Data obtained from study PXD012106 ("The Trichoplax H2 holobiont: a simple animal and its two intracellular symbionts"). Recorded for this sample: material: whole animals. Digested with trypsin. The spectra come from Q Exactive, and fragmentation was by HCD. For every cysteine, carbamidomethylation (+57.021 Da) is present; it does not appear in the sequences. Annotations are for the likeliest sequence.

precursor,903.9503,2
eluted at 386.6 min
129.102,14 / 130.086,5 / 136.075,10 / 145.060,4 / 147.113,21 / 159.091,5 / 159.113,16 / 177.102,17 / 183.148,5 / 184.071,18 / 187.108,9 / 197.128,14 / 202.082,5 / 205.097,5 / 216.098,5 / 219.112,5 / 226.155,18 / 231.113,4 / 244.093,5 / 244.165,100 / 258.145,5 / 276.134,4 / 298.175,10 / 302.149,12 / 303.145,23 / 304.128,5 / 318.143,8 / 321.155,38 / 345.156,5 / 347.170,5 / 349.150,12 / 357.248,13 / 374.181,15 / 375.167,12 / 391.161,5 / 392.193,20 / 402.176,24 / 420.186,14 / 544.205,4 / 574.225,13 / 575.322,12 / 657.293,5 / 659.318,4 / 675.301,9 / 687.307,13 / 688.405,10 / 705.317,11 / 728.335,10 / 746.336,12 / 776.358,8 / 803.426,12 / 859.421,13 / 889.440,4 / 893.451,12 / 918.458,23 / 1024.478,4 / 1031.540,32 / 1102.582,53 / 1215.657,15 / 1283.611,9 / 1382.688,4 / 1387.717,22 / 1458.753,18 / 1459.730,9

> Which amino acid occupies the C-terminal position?
Lysine (K)

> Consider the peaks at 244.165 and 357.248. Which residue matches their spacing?
It works out to 113.083, which fits leucine or isoleucine (L/I) (residue mass 113.084).

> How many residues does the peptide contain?
18 residues long.

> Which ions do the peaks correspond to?
147.113 = y1 +K; 244.165 = y2 +P; 357.248 = y3 +I; 575.322 = y5 +SM; 688.405 = y6 +I; 803.426 = y7 +D; 918.458 = y8 +D; 1031.540 = y9 +L; 1102.582 = y10 +A; 1215.657 = y11 +I; 1387.717 = y13 +GD; 1458.753 = y14 +A; 145.060 = b2 +GS; 202.082 = b3 +G; 349.150 = b4 +F; 420.186 = b5 +A; 705.317 = b8 +GDI; 776.358 = b9 +A; 889.440 = b10 +L; 129.102 = y1-H2O; 130.086 = y1-NH3; 226.155 = y2-H2O; 184.071 = b3-H2O; 402.176 = b5-H2O; 574.225 = b7-H2O; 687.307 = b8-H2O; 321.155 = a4; 392.193 = a5; 177.102 = int(GF-CO); 205.097 = int(GF); 219.112 = int(FA); 244.093 = int(AGD); 276.134 = int(GFA); 391.161 = int(FAGD)

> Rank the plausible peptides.
1. GSGFAGDIALDDISMIPK 0.99

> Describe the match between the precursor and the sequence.
Theoretical m/z = 903.9508, thus error = -0.5 ppm.

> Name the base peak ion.
The identity of the m/z 244.165 peak is y2: the last 2 residues (PK), charge 1+.